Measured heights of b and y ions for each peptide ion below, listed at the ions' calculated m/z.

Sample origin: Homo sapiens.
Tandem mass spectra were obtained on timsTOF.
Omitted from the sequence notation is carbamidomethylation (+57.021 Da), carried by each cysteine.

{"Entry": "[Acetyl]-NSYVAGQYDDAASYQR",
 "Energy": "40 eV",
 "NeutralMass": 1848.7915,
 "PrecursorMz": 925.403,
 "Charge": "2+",
 "mz": [303.178, 407.156, 466.241, 506.225, 553.273, 577.262, 624.310, 634.283, 695.347, 762.342, 810.374, 925.401, 925.405, 1040.432, 1088.464, 1155.459, 1216.523, 1226.496, 1273.544, 1297.533, 1344.582, 1384.565, 1443.650],
 "abundance": [0.489, 0.863, 0.397, 0.618, 0.733, 0.252, 0.527, 0.511, 0.443, 0.740, 0.626, 0.656, 0.863, 0.443, 1.000, 0.366, 0.611, 0.359, 0.527, 0.565, 0.969, 0.267, 0.427],
 "assignment": ["y_2", "b_3", "y_3", "b_4", "y_4", "b_5", "y_5", "b_6", "y_6", "b_7", "y_7", "y_8", "b_8", "b_9", "y_9", "b_10", "y_10", "b_11", "y_11", "b_12", "y_12", "b_13", "y_13"]}

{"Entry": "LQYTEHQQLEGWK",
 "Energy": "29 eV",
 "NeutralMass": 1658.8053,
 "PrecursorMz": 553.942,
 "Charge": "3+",
 "mz": [390.214, 513.262, 519.256, 577.783, 628.307, 632.340, 709.839, 760.399, 773.868, 888.457, 1154.559],
 "abundance": [0.337, 0.416, 0.528, 0.764, 0.421, 0.315, 0.876, 0.686, 1.000, 0.494, 0.287],
 "assignment": ["y_3", "y_8(2+)", "y_4", "y_9(2+)", "y_10(2+)", "y_5", "y_11(2+)", "y_6", "y_12(2+)", "y_7", "y_9"]}

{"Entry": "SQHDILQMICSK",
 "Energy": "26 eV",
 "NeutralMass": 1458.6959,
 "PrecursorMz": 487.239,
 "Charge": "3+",
 "mz": [347.680, 353.157, 394.175, 468.184, 507.260, 581.268, 638.300, 694.352, 766.359, 822.410, 1107.554],
 "abundance": [1.000, 0.503, 0.335, 0.497, 0.786, 0.561, 0.341, 0.532, 0.220, 0.387, 0.243],
 "assignment": ["b_6(2+)", "b_3", "y_3", "b_4", "y_4", "b_5", "y_5", "b_6", "y_6", "b_7", "y_9"]}

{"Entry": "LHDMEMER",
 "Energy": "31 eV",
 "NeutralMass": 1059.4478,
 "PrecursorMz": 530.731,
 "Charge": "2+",
 "mz": [251.150, 366.177, 435.202, 497.218, 564.245, 626.260, 695.285, 757.301, 810.312, 886.343, 947.371],
 "abundance": [0.323, 0.337, 0.094, 0.090, 0.332, 0.115, 0.436, 0.073, 1.000, 0.056, 0.226],
 "assignment": ["b_2", "b_3", "y_3", "b_4", "y_4", "b_5", "y_5", "b_6", "y_6", "b_7", "y_7"]}

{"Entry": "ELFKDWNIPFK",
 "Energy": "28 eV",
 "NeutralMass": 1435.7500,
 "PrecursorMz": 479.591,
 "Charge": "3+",
 "mz": [294.181, 391.234, 504.318, 524.285, 597.819, 618.361, 819.404, 919.467],
 "abundance": [0.632, 1.000, 0.316, 0.472, 0.311, 0.368, 0.208, 0.344],
 "assignment": ["y_2", "y_3", "y_4", "y_8(2+)", "y_9(2+)", "y_5", "b_6", "y_7"]}

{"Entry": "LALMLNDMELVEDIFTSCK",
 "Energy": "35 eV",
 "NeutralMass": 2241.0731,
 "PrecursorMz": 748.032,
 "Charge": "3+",
 "mz": [429.253, 495.223, 642.292, 755.376, 771.407, 870.403, 902.447, 999.445, 1031.490],
 "abundance": [0.729, 0.610, 1.000, 0.848, 0.559, 0.746, 0.881, 0.949, 0.796],
 "assignment": ["b_4", "y_4", "y_5", "y_6", "b_7", "y_7", "b_8", "y_8", "b_9"]}

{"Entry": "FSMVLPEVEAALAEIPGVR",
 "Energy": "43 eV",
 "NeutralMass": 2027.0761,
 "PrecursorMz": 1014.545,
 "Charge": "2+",
 "mz": [331.209, 366.148, 428.262, 465.217, 541.346, 578.301, 670.388, 675.353, 741.425, 854.509, 903.464, 925.547, 996.584, 1032.507, 1103.544, 1125.626, 1174.581, 1224.695, 1287.665, 1353.737, 1450.790],
 "abundance": [0.487, 0.565, 0.730, 0.452, 0.669, 0.922, 0.748, 1.000, 0.696, 0.443, 0.270, 0.435, 0.435, 0.391, 0.383, 0.487, 0.417, 0.452, 0.235, 0.591, 0.870],
 "assignment": ["y_3", "b_3", "y_4", "b_4", "y_5", "b_5", "y_6", "b_6", "y_7", "y_8", "b_8", "y_9", "y_10", "b_9", "b_10", "y_11", "b_11", "y_12", "b_12", "y_13", "y_14"]}

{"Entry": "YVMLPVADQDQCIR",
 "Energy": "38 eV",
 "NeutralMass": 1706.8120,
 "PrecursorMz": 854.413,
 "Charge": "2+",
 "mz": [263.139, 394.180, 507.264, 604.316, 691.319, 774.422, 819.378, 889.449, 934.405, 1005.442, 1201.563, 1445.688],
 "abundance": [0.558, 1.000, 0.310, 0.466, 0.368, 0.259, 0.333, 0.264, 0.281, 0.747, 0.264, 0.333],
 "assignment": ["b_2", "b_3", "b_4", "b_5", "y_5", "b_7", "y_6", "b_8", "y_7", "y_8", "y_10", "y_12"]}

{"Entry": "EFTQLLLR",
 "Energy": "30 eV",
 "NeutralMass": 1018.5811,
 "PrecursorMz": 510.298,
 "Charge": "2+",
 "mz": [288.203, 401.287, 506.225, 514.371, 619.309, 642.430, 743.477, 890.546],
 "abundance": [0.613, 0.365, 0.913, 1.000, 0.277, 0.920, 0.401, 0.547],
 "assignment": ["y_2", "y_3", "b_4", "y_4", "b_5", "y_5", "y_6", "y_7"]}